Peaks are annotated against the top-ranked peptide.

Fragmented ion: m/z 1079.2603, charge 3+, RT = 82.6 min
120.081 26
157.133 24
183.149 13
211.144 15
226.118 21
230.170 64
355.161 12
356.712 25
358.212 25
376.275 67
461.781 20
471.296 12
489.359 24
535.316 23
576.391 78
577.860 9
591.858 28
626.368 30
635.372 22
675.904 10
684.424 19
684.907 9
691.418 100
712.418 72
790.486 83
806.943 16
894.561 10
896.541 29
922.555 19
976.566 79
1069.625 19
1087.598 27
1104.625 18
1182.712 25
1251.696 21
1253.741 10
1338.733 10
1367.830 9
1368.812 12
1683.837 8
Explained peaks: y1 at 376.275, y2 at 489.359, y3 at 576.391, y4 at 691.418, y5 at 790.486, y6 at 976.566, y7 at 1104.625, y8 at 1251.696, y9 at 1338.733, y12 at 1683.837, b6 at 896.541, b9 at 1253.741, y7-NH3 at 1087.598, a2 at 157.133, internal IP-CO at 183.149, internal IP at 211.144, internal PQ at 226.118, internal PQE at 355.161, internal PIF at 358.212, internal PIFL at 471.296, internal PQEK[TMT6plex] at 712.418, internal PQEK[TMT6plex]PI at 922.555, imm(F) at 120.081, intact tag at 230.170
Proposed peptides:
#1 AIPQEK[TMT6plex]PIFLSVEDTSFQWVDSLK[TMT6plex], probability 99%
PTMs: a TMT 6/10/11-plex tag on K6 and a TMT 6/10/11-plex tag on K24 | Formula: C145[13C]8H237N31[15N]2O43 | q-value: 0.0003 | Order not fixed by the main ion series: A1-K6, P7-F9, L10-V12, E13-T15

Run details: Sampled organism(s): Mus musculus. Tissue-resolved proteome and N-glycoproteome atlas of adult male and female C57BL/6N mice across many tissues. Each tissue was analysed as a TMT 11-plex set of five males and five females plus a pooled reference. Sample details: strain: C57BL/6N; sex: male and female mixed in TMT set. Protein digestion was performed with trypsin. MS/MS on Orbitrap Exploris 240, fragmentation by HCD.